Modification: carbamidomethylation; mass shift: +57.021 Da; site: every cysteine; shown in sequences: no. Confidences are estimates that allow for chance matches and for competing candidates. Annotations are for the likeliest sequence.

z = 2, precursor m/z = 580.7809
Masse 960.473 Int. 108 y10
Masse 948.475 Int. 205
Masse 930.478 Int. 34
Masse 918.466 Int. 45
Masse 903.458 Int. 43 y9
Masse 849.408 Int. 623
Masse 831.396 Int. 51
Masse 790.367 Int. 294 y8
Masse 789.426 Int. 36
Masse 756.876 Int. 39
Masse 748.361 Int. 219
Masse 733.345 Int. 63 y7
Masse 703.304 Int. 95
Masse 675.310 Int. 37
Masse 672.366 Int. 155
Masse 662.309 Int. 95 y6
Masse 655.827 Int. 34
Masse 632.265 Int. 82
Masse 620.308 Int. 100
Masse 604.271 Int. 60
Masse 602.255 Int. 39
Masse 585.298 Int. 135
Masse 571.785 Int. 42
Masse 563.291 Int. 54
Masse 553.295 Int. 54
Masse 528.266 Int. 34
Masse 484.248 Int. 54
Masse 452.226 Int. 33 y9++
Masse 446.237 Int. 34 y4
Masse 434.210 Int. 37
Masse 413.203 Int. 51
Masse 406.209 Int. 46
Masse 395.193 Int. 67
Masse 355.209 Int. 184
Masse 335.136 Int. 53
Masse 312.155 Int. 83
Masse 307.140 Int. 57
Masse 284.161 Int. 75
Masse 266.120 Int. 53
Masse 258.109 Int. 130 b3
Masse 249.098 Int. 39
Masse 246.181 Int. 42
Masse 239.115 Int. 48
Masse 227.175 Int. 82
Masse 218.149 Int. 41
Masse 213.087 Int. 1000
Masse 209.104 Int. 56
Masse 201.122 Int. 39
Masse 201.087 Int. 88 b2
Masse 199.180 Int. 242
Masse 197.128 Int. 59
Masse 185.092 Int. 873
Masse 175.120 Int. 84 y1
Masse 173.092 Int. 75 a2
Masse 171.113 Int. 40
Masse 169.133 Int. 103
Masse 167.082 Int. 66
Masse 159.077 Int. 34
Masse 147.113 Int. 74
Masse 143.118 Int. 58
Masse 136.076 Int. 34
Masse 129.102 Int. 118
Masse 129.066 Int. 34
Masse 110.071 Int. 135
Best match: AEGLGASEAAER (0.99)
Modified residues: none
Mass error: +0.3 ppm
Explained intensity: 15%
Cleavages seen: 7 of 11
From protein: Bcl-2/adenovirus E1B 19 kDa-interacting protein 2-like protein (BNIPL, Q17QP4)
Protein positions: 149-160
Taxon: Bos taurus
Precursor neutral mass: 1159.547 Da

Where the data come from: Material from Bos taurus was analysed. Experimental condition: strain: Holstein; material: rumen epithelium. The protein sample was treated with trypsin for digestion. Which instrument and fragmentation? Q Exactive HF and HCD.